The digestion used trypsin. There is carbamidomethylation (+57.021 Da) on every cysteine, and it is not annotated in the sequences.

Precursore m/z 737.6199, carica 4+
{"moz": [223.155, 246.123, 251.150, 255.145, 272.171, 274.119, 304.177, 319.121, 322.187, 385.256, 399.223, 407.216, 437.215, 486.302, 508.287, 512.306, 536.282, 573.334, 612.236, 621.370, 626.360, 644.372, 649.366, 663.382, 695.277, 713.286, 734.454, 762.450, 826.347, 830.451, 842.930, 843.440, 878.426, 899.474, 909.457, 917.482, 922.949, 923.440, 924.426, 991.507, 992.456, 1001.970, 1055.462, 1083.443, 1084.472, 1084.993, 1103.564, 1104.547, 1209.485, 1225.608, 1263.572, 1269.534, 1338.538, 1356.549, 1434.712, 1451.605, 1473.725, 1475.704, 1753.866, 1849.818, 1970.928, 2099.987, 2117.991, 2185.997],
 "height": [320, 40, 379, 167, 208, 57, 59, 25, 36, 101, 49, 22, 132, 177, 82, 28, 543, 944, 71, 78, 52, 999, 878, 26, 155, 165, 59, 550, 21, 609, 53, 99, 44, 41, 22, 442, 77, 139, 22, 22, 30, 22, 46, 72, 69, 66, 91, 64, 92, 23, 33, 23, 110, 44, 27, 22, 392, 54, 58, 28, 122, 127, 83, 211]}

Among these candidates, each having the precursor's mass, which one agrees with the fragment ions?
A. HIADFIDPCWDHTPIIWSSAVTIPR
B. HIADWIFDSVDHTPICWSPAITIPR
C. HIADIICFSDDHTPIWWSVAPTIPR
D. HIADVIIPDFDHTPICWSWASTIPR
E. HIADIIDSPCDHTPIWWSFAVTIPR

D, namely HIADVIIPDFDHTPICWSWASTIPR.

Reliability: almost certain, 99%
Explained peaks: y6 = 644.372 | y5 = 573.334 | b6 = 649.366 | y7 = 830.451 | b7 = 762.450 | b5 = 536.282 | y8 = 917.482 | y12 = 1473.725 | b2 = 251.150 | a2 = 223.155 | y18 = 2185.997 | y2 = 272.171 | y4 = 486.302 | y2-17 = 255.145 | int(PDFDHT) = 713.286 | b4 = 437.215 | b18-18 = 2099.987 | y3 = 385.256 | y9 = 1103.564 | b18 = 2117.991 | a5 = 508.287 | a6 = 621.370 | b16^2+ = 922.949 | int(PDFDH) = 612.236 | y18-17^2+ = 1084.993 | b3-18 = 304.177 | a7 = 734.454 | int(IC) = 274.119 | b15^2+ = 842.930 | y6-18 = 626.360 | int(IADV) = 399.223 | y8-18 = 899.474 | b3 = 322.187 | y7-17^2+ = 407.216